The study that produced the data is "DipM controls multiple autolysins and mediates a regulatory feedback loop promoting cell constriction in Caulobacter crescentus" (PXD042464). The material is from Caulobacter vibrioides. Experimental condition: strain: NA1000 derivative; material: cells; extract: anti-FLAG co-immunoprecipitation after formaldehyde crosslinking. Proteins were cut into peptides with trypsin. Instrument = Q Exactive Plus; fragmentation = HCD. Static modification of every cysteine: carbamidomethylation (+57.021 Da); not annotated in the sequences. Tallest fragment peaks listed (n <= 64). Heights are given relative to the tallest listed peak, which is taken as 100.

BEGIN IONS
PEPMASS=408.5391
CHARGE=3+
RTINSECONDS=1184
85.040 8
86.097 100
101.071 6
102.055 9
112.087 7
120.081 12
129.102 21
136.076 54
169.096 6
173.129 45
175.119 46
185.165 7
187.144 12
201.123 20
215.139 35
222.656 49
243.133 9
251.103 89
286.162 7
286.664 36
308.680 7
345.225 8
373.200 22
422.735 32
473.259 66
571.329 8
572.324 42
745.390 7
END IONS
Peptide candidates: {"DYTVEGDLRR": "99%"}
Modifications: none; Calculated mass: 1222.5942 Da; Error: +1.0 ppm; Intensity explained: 72%; Cleavages seen: 6 of 9; Protein: Small ribosomal subunit protein uS13 (rpsM, B8H4F6); Organism: Caulobacter vibrioides; Precursor neutral mass: 1222.595 Da
Fragment matches: y1 (175.119); y3^2 (222.656); y5^2 (308.680); y6 (745.390); y6^2 (373.200); y7^2 (422.735); y8^2 (473.259); a2 (251.103); internal TV-CO (173.129); internal TV (201.123); imm L/I (86.097); imm E (102.055); imm R-NH3 (112.087); imm Y (136.076)